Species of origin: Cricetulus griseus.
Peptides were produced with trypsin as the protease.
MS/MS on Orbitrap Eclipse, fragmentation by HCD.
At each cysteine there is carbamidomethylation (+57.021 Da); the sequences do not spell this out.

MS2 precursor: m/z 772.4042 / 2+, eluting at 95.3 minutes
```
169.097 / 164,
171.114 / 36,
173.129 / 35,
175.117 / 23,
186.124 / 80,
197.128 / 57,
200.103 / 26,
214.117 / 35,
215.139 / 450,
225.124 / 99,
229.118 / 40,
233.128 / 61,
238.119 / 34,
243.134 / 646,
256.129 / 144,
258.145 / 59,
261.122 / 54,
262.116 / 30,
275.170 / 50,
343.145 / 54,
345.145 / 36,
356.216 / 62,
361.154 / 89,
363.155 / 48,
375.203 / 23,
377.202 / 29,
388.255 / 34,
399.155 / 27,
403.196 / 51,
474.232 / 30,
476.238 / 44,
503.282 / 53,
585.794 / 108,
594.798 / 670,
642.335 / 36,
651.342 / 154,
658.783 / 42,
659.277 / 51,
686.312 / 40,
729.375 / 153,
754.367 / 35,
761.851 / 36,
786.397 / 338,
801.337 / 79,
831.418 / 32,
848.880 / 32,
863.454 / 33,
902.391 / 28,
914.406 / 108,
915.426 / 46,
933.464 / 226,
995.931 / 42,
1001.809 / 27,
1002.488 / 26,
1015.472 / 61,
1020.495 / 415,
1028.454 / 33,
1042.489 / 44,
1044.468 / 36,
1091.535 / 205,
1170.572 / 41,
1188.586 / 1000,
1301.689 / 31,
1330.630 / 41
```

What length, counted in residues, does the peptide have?
Its length is 14 residues.

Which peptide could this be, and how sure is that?
ELLPASFGPEDLQK
Assignment confidence: near certain

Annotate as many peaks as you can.
| m/z | ion |
|---|---|
| 275.170 | y2 +QK |
| 388.255 | y3 +L |
| 503.282 | y4 +D |
| 729.375 | y6 +PE |
| 786.397 | y7 +G |
| 933.464 | y8 +F |
| 1020.495 | y9 +S |
| 1091.535 | y10 +A |
| 1188.586 | y11 +P |
| 594.798 | y11 2+ |
| 651.342 | y12 2+ +L |
| 243.134 | b2 +EL |
| 356.216 | b3 +L |
| 258.145 | y2-NH3 |
| 1002.488 | y9-H2O |
| 1170.572 | y11-H2O |
| 585.794 | y11-H2O 2+ |
| 642.335 | y12-H2O 2+ |
| 225.124 | b2-H2O |
| 215.139 | a2 |
| 169.097 | int PA |
| 229.118 | int DL |
| 238.119 | int PAS-H2O |
| 256.129 | int PAS |
| 403.196 | int PASF |

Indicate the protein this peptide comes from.
Cytidine deaminase (Cda, A0A9J7FAZ8), residues 131 to 144 (not unique: other genes encoding it, 1).

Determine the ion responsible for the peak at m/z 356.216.
The m/z 356.216 peak is b3, meaning the first 3 residues (ELL), charge 1+.